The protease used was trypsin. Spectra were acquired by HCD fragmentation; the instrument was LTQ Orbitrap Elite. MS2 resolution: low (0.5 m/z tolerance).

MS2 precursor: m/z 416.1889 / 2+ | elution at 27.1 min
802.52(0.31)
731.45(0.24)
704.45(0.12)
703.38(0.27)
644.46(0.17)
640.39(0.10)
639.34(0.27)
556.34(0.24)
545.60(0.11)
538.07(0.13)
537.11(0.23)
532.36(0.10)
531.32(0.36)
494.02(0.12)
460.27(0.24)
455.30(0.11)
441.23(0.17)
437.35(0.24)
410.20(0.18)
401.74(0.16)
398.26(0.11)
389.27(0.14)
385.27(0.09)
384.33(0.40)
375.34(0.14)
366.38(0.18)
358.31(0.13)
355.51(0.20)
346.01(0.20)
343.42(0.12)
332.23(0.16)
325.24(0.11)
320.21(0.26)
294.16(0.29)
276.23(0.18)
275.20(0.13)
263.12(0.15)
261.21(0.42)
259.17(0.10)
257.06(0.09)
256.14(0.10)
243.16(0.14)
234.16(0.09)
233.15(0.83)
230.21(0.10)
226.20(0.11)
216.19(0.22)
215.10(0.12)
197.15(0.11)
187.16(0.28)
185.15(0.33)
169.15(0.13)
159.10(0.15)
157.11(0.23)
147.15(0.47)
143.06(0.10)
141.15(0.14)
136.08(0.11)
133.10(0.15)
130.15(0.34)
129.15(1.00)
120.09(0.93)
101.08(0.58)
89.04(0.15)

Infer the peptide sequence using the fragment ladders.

The precursor has m/z 416.1889 and charge 2+, which gives a neutral mass of 830.363 Da.

The y ladder begins at 19.018 (water plus a proton) and is read from the C-terminus:
y1 147.15: +128.13 = K/Q
y2 294.16: +147.01 = F
y3 441.23: +147.07 = F
y4 556.34: +115.11 = D
y5 703.38: +147.04 = a gap consistent with F, or M(+15.99)
The last y ion falls 127.99 short of MH+, which corresponds to a gap that may be K/Q, or A + G (this step gives no order)

That gives {127.99}{147.04}DFF(K/Q); these steps do not settle the rest.

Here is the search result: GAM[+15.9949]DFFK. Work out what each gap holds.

127.99 Da is GA, whose residues add up to 128.059.
147.04 Da is M[+15.9949], whose residues add up to 147.035.
Calculated mass 830.363 Da; observed 830.363 Da.

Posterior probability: 99%
Explained peaks:
  129.15 b2
  120.09 imm(F)
  101.08 a2
  147.15 y1
  294.16 y2
  703.38 y5
  556.34 y4
  276.23 b3 or y2-H2O
  441.23 y3
  704.45 y5 13C